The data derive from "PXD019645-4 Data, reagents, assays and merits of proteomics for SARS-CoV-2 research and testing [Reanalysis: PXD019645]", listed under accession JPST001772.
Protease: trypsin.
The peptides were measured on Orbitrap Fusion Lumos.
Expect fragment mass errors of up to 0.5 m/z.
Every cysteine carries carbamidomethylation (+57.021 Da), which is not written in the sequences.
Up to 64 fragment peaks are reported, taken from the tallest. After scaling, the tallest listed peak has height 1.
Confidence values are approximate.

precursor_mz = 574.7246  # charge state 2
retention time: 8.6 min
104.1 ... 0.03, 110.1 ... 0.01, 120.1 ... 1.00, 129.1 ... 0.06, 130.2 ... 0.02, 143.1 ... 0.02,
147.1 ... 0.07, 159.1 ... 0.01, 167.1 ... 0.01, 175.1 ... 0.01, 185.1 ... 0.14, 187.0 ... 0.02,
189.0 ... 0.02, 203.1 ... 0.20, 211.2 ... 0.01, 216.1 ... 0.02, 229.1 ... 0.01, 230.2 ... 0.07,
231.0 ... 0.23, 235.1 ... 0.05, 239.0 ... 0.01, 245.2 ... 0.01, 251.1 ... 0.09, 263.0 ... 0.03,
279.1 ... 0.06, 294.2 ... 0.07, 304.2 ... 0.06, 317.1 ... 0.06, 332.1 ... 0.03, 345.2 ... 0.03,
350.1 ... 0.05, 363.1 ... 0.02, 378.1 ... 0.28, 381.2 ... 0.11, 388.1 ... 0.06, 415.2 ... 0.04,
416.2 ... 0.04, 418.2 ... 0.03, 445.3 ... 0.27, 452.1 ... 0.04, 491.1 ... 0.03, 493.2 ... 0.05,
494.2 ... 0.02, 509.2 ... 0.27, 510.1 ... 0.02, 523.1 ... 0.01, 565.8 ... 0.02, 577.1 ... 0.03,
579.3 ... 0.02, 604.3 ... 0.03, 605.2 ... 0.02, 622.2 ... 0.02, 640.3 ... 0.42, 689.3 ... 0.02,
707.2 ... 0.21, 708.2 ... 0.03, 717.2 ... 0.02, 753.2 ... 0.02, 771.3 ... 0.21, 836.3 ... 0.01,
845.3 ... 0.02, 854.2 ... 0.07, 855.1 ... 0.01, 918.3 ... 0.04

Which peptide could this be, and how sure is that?
DDFMMGASM[Oxidation]K
Probability: 99%

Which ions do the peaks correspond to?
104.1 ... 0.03 [M immonium], 110.1 ... 0.01 [?], 120.1 ... 1.00 [F immonium], 129.1 ... 0.06 [y1-H2O], 130.2 ... 0.02 [?], 143.1 ... 0.02 [?],
147.1 ... 0.07 [y1], 159.1 ... 0.01 [?], 167.1 ... 0.01 [?], 175.1 ... 0.01 [?], 185.1 ... 0.14 [?], 187.0 ... 0.02 [?],
189.0 ... 0.02 [?], 203.1 ... 0.20 [a2], 211.2 ... 0.01 [?], 216.1 ... 0.02 [?], 229.1 ... 0.01 [?], 230.2 ... 0.07 [?],
231.0 ... 0.23 [b2], 235.1 ... 0.05 [?], 239.0 ... 0.01 [?], 245.2 ... 0.01 [?], 251.1 ... 0.09 [?], 263.0 ... 0.03 [?],
279.1 ... 0.06 [?], 294.2 ... 0.07 [y2], 304.2 ... 0.06 [?], 317.1 ... 0.06 [?], 332.1 ... 0.03 [?], 345.2 ... 0.03 [?],
350.1 ... 0.05 [a3], 363.1 ... 0.02 [y3-H2O], 378.1 ... 0.28 [b3], 381.2 ... 0.11 [y3], 388.1 ... 0.06 [?], 415.2 ... 0.04 [?],
416.2 ... 0.04 [?], 418.2 ... 0.03 [?], 445.3 ... 0.27 [?], 452.1 ... 0.04 [y4], 491.1 ... 0.03 [b4-H2O], 493.2 ... 0.05 [?],
494.2 ... 0.02 [?], 509.2 ... 0.27 [b4 or y5], 510.1 ... 0.02 [?], 523.1 ... 0.01 [?], 565.8 ... 0.02 [?], 577.1 ... 0.03 [?],
579.3 ... 0.02 [?], 604.3 ... 0.03 [?], 605.2 ... 0.02 [?], 622.2 ... 0.02 [?], 640.3 ... 0.42 [y6], 689.3 ... 0.02 [?],
707.2 ... 0.21 [?], 708.2 ... 0.03 [?], 717.2 ... 0.02 [?], 753.2 ... 0.02 [?], 771.3 ... 0.21 [y7], 836.3 ... 0.01 [?],
845.3 ... 0.02 [?], 854.2 ... 0.07 [?], 855.1 ... 0.01 [?], 918.3 ... 0.04 [y8]

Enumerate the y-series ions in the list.
y1, y2, y3, y4, y6, y7 and y8.

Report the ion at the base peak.
The ion observed at m/z 120.1 is F immonium. It represents the immonium ion of phenylalanine.